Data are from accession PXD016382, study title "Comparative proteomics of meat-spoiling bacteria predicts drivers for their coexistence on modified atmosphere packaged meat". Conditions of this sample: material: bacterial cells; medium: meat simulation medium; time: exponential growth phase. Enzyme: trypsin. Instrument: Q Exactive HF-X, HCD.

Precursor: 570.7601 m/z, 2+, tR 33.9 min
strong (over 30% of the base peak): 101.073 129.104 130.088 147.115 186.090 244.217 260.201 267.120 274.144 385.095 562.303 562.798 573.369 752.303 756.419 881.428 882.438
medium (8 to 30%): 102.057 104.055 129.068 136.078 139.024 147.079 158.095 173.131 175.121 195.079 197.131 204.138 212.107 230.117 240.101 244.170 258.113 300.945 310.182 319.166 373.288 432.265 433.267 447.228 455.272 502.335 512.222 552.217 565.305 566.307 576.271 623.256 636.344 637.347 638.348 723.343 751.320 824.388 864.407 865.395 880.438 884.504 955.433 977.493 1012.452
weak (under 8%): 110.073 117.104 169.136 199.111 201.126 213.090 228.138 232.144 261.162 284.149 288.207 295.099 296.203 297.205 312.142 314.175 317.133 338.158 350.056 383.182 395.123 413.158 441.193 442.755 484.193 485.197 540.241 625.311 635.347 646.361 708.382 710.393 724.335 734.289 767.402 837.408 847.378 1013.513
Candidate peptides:
1. [+57.0215]-AGMTFEQDGK [85%]
Elemental formula: C47H73N13O18S
Theoretical neutral mass: 1139.4917 Da
Matched intensity: 26%
Bonds covered: 9 of 9
From protein: Elongation factor P (efp, A0A1D2LCJ3)
Species: Brochothrix thermosphacta
Order taken from the database: none
Annotated peaks: y1 = 147.115; y2 = 204.138; y3 = 319.166; y4 = 447.228; y5 = 576.271; y6 = 723.343; y7 = 824.388; y8 = 955.433; y9 = 1012.452; b1 = 129.068; b2 = 186.090; b3 = 317.133; y1-H2O = 129.104; y1-NH3 = 130.088; a1 = 101.073; a2 = 158.095; immonium E = 102.057; immonium M = 104.055